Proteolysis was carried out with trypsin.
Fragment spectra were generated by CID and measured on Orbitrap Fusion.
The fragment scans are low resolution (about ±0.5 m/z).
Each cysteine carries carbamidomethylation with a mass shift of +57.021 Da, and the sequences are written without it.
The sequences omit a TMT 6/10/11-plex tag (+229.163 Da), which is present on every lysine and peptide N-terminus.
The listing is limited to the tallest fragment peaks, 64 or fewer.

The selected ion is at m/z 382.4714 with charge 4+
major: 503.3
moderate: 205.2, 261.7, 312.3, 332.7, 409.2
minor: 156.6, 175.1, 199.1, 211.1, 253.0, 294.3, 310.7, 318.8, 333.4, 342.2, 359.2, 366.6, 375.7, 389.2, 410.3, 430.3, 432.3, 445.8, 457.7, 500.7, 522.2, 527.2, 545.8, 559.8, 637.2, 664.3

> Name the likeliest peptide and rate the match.
EAPHLLDLPHR, near certain, 99%

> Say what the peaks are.
| m/z | ion |
|---|---|
| 156.6 | y2²⁺ |
| 175.1 | y1 |
| 205.2 | y3²⁺ |
| 261.7 | y4²⁺ |
| 312.3 | y2 |
| 332.7 | b4²⁺ |
| 375.7 | y6²⁺ |
| 389.2 | b5²⁺ |
| 409.2 | y3 |
| 410.3 | y3 M+1 |
| 430.3 | b2 |
| 432.3 | y7²⁺ |
| 445.8 | b6²⁺ |
| 500.7 | y8²⁺ |
| 503.3 | b7²⁺ |
| 527.2 | b3 |
| 559.8 | b8²⁺ |
| 637.2 | y5 |

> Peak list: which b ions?
b2, b3, b4, b5, b6, b7 and b8.